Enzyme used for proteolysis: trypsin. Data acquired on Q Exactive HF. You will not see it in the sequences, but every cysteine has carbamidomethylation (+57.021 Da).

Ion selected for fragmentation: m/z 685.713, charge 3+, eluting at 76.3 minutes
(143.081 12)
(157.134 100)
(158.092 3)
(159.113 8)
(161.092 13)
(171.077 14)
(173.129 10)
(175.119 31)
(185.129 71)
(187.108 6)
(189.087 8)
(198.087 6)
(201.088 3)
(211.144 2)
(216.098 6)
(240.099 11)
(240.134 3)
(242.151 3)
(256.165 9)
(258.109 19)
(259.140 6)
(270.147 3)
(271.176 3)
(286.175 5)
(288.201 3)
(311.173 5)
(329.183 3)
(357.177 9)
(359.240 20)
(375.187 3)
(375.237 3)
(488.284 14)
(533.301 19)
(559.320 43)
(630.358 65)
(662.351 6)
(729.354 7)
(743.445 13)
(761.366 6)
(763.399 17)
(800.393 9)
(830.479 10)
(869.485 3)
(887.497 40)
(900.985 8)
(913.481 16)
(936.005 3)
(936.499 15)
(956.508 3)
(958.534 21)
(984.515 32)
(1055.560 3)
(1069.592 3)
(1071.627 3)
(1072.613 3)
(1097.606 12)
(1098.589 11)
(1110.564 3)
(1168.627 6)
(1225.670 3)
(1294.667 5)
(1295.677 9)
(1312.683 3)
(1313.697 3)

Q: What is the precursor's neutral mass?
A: 2054.117 Da. Working: subtract the proton mass 1.00728 from the m/z, then multiply by 3.

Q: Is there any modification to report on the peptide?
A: None.

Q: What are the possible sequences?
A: ALAGSLDREALAGSLAAEALR
Confidence: 99%

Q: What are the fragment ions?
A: 143.08 [int(AA)] | 157.13 [a2] | 158.09 [y1-NH3] | 175.12 [y1] | 185.13 [b2] | 198.09 [int(AGS-H2O)] | 201.09 [int(EA)] | 216.10 [int(AGS)] | 242.15 [int(LAG)] | 256.17 [b3] | 271.18 [y2-NH3] | 288.20 [y2] | 329.18 [int(LAGS)] | 359.24 [y3] | 488.28 [y4] | 559.32 [y5] | 630.36 [y6] | 743.45 [y7] | 763.40 [y15-NH3++] | 830.48 [y8] | 869.49 [y9-H2O] | 887.50 [y9] | 913.48 [b9] | 936.01 [y19++] | 958.53 [y10] | 984.52 [b10] | 1071.63 [y11] | 1097.61 [b11] | 1168.63 [b12] | 1225.67 [b13] | 1294.67 [b14-H2O] | 1295.68 [b14-NH3] | 1312.68 [b14] | 1313.70 [b14 isotope]

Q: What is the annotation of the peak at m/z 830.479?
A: m/z 830.479 = y8; the last 8 residues (SLAAEALR), charge 1+.

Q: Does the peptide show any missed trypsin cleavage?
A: 1, namely after R8.

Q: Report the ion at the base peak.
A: At m/z 157.134: a2, corresponding to the first 2 residues (AL), charge 1+, minus CO.